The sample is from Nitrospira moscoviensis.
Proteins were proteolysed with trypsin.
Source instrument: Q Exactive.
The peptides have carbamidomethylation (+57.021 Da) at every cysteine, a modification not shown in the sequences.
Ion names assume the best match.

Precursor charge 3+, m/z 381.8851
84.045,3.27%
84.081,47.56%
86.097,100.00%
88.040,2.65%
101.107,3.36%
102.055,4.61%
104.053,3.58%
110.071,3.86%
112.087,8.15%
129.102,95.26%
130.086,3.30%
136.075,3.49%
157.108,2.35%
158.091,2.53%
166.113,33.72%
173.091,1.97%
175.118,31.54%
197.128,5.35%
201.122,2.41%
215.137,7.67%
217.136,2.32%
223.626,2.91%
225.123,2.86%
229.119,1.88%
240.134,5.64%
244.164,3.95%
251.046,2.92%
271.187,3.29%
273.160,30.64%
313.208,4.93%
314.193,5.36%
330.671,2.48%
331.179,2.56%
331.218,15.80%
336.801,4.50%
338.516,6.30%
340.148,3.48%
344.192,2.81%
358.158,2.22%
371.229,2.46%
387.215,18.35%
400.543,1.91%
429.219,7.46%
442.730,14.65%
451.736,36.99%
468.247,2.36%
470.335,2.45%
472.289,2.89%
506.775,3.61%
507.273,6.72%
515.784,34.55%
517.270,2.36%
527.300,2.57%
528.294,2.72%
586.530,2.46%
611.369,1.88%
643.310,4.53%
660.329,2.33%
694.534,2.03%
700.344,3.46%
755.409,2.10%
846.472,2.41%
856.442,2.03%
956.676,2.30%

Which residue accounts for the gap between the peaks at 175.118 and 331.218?
The spacing of 156.100 matches arginine (R), whose residue mass is 156.101.

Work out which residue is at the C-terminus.
It is arginine (R).

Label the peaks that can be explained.
175.118	y(1) +R
331.218	y(2) +R
166.113	y(2)^2
223.626	y(3)^2 +D
273.160	y(4)^2 +V
330.671	y(5)^2 +D
387.215	y(6)^2 +L
451.736	y(7)^2 +E
515.784	y(8)^2 +K
344.192	y(8)^3
371.229	b(3) +IKE
157.108	y(1)-H2O
158.091	y(1)-NH3
313.208	y(2)-H2O
314.193	y(2)-NH3
429.219	y(3)-NH3
527.300	y(4)-H2O
643.310	y(5)-NH3
755.409	y(6)-H2O
442.730	y(7)-H2O^2
506.775	y(8)-H2O^2
507.273	y(8)-NH3^2
201.122	int. LD-CO
229.119	int. LD
340.148	int. ELD-H2O
358.158	int. ELD
84.045	E-H2O immonium
84.081	K-NH3 immonium
86.097	L/I immonium
88.040	D immonium
101.107	K immonium
102.055	E immonium
112.087	R-NH3 immonium

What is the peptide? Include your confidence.
1. IKELDVDRR (firm)